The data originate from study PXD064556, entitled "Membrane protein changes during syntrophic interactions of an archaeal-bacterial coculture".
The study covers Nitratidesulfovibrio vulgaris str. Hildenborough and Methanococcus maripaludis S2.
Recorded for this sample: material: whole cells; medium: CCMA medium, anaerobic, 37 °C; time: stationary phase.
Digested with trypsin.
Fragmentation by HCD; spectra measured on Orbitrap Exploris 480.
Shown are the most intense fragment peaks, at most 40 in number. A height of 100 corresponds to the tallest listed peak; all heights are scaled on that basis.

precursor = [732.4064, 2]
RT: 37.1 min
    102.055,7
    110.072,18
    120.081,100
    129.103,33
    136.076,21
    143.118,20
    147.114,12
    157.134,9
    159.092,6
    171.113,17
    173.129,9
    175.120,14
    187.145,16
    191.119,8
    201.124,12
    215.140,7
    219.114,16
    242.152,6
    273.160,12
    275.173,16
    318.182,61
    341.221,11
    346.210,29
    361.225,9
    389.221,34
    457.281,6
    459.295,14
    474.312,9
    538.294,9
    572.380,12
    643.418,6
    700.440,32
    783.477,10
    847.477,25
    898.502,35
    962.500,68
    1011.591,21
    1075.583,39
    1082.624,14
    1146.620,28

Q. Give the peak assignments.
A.
y(1) +K 147.114
y(3) +GA 275.173
y(4) +A 346.210
y(5) +I 459.295
y(6) +L 572.380
y(7) +A 643.418
y(8) +G 700.440
y(9) +M[+15.9949] 847.477
y(10) +D 962.500
y(11) +L 1075.583
y(11)++ 538.294
y(12) +A 1146.620
b(2) +GL 171.113
b(3) +F 318.182
b(4) +A 389.221
y(1)-H2O 129.103
y(2)-NH3 201.124
y(9)-CH4SO 783.477
y(10)-CH4SO 898.502
y(11)-CH4SO 1011.591
y(12)-CH4SO 1082.624
a(2) 143.118
a(4) 361.225
int FA-CO 191.119
int FA 219.114
int GAL 242.152
imm(F) 120.081

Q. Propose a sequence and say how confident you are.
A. GLFALDM[+15.9949]GALIAGAK, very high, 99%

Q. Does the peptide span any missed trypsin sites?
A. It has none.

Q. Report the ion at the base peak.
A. At m/z 120.081: imm(F), corresponding to the immonium ion of phenylalanine.

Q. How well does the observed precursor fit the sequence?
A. The error is +8.8 ppm relative to the theoretical m/z of 732.4000.